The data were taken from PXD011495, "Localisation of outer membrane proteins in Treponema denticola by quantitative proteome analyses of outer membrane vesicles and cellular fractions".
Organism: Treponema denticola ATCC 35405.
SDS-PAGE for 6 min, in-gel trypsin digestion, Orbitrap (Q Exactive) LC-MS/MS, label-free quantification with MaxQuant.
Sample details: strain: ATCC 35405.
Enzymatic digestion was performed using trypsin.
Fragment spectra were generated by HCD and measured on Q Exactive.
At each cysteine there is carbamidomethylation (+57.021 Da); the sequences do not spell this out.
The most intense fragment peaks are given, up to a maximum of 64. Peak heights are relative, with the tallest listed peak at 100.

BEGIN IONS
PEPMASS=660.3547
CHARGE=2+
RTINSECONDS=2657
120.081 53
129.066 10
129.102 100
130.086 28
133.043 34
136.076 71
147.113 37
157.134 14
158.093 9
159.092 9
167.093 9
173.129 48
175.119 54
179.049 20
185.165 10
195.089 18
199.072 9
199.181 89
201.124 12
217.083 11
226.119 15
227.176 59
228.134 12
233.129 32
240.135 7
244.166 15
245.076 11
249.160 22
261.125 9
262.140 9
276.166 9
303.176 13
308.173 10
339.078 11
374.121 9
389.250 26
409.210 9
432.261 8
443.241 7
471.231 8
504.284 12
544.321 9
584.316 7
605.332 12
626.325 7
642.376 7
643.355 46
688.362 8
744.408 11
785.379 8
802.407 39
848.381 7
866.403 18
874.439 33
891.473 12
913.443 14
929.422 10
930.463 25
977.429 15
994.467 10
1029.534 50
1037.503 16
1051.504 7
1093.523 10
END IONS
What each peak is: 175.119 (y1); 276.166 (y2); 389.250 (y3); 504.284 (y4); 605.332 (y5); 866.403 (y7); 994.467 (y8); 1093.523 (y9); 227.176 (b2); 158.093 (y1-17); 688.362 (y6-64); 802.407 (y7-64); 848.381 (y7-18); 930.463 (y8-64); 977.429 (y8-17); 1029.534 (y9-64); 913.443 (b8-18); 199.181 (a2)
Interpretation: IIVQNM(ox)TDLTR
Estimated confidence: 99%
Elemental formula: C55H98N16O19S; Calculated mass: 1318.6915 Da; Precursor mass error: +2.5 ppm; Explained intensity: 35%; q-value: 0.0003; Protein match: Cyclic nucleotide-binding protein (TDE_2616, Q73JF9); Organism: Treponema denticola